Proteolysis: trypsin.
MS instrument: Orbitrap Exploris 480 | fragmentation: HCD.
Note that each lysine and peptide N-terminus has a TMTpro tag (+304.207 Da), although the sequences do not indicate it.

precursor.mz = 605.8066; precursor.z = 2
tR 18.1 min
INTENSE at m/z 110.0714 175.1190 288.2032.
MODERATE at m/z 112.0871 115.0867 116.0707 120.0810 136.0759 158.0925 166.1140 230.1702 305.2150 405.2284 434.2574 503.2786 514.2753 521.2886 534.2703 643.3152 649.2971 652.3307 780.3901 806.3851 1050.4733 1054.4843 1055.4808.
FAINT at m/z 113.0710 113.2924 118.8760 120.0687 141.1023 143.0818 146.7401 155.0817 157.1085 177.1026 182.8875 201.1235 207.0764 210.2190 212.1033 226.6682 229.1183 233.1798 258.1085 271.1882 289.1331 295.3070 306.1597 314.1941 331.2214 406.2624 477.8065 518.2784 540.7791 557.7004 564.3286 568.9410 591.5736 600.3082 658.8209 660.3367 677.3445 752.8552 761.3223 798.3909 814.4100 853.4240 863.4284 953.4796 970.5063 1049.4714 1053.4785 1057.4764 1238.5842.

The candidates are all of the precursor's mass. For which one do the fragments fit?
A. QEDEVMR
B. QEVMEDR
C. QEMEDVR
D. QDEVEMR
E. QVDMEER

A
b and y ion matches: 7 for A, 2 for B, 2 for C, 4 for D and 1 for E.

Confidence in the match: 0.98
Peak identities:
| m/z | ion |
|---|---|
| 175.1190 | y1 |
| 112.0871 | immonium R-NH3 |
| 158.0925 | y1-NH3 |
| 534.2703 | y4 |
| 305.2150 | intact tag |
| 806.3851 | b4 |
| 405.2284 | y3 |
| 649.2971 | y5 |
| 289.1331 | y2-NH3 |
| 677.3445 | b3 |
| 157.1085 | y1-H2O |
| 306.1597 | y2 |